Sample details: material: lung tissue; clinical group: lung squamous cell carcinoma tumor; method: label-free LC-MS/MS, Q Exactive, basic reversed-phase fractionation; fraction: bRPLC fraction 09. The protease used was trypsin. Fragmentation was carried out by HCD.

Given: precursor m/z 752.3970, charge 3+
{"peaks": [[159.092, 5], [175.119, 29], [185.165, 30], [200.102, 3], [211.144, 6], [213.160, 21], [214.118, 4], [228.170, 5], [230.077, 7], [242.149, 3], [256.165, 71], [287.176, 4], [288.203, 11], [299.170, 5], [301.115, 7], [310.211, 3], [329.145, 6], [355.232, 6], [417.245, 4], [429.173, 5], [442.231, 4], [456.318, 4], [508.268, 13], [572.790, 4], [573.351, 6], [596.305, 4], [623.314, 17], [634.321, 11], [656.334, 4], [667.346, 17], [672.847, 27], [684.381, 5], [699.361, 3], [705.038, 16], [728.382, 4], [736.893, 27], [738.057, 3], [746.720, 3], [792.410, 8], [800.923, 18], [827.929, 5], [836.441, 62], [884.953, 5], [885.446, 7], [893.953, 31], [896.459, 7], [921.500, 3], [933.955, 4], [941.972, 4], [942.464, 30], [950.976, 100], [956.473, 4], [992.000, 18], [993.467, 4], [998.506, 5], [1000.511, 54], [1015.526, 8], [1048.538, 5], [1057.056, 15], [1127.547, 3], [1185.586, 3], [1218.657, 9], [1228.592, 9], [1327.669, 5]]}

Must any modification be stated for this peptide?
Yes, the following: carbamylation on the N-terminus.

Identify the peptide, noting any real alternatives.
(carb)-VLVNDAQKVTEGQQERLER (confidence 99%)

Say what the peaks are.
950.976 is y16++; 256.165 is b2; 836.441 is y14++; 1000.511 is y17++; 893.953 is y15++; 185.165 is int LV-CO; 942.464 is y16-NH3++; 175.119 is y1; 672.847 is y11++; 736.893 is y12++; 213.160 is int LV; 800.923 is y13++; 992.000 is y17-NH3++; 623.314 is y10++; 667.346 is y17+++; 705.038 is y18+++; 1057.056 is y18++; 508.268 is y8++; 634.321 is y16+++; 1228.592 is y10-NH3; 792.410 is y13-NH3++; 1015.526 is y8; 230.077 is int ND; 885.446 is y15-NH3++; 301.115 is int NDA; 329.145 is int VND; 355.232 is b3; 573.351 is y4; 827.929 is y14-NH3++; 228.170 is a2; 1327.669 is y11-NH3; 429.173 is int NDAQ; 1048.538 is y18-NH3++; 684.381 is y5-H2O; 884.953 is y15-H2O++; 998.506 is y8-NH3; 214.118 is int VN; 941.972 is y16-H2O++; 572.790 is y9++; 728.382 is y12-NH3++; 442.231 is int LVND; 417.245 is y3; 287.176 is y4++; 200.102 is int AQ; 746.720 is p-NH3+++; 1127.547 is y9-NH3